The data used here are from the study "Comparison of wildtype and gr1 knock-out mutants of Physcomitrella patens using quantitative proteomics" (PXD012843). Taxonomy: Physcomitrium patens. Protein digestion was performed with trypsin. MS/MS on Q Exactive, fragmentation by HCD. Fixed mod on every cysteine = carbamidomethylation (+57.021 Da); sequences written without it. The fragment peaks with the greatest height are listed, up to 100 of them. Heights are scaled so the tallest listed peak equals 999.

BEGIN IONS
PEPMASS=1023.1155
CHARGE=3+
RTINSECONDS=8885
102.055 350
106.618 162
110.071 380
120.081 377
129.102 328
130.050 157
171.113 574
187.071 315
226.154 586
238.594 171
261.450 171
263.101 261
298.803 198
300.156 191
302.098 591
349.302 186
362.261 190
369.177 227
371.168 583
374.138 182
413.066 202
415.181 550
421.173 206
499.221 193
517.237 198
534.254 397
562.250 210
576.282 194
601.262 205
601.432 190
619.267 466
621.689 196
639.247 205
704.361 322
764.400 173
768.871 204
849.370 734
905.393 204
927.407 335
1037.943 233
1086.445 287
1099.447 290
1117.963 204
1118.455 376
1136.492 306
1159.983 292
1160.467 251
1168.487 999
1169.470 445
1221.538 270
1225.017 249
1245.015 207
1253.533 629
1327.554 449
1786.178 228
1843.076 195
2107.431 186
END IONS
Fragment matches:
371.17 y3 +HTN
499.22 y5 +GA
927.41 y9
1099.45 y11 +GD
849.37 y16^2
1037.94 y19^2 +TFE
1117.96 y20^2 +C
1168.49 y21^2 +T
1225.02 y22^2 +I
1253.53 y23^2 +G
171.11 b2 +LG
300.16 b3 +E
415.18 b4 +D
562.25 b5 +F
619.27 b6 +G
905.39 y17-NH3^2
1136.49 y21-CH4SO^2
1159.98 y21-NH3^2
1221.54 y23-CH4SO^2
1245.02 y23-NH3^2
601.26 b6-H2O
534.25 a5
187.07 GE internal
226.15 PK internal
263.10 DF internal
302.10 GED internal
374.14 PM(ox)E internal
102.06 immonium E
110.07 immonium H
120.08 immonium F
1118.46 y20^2+i
Peptide call: LGEDFGITCTFEPKPM(ox)EGDWNGAGAHTN (confidence 0.90)
Theoretical neutral mass: 3066.3124 Da | Precursor error: +4.0 ppm | Cleavages seen: 13 of 27 | Precursor neutral mass: 3066.325 Da | Cleavage: one end was not made by the enzyme | Order taken from the database: L1-G2, T10-E12, P13-E17, G18-D19, W20-A23, G24-A25, H26-N28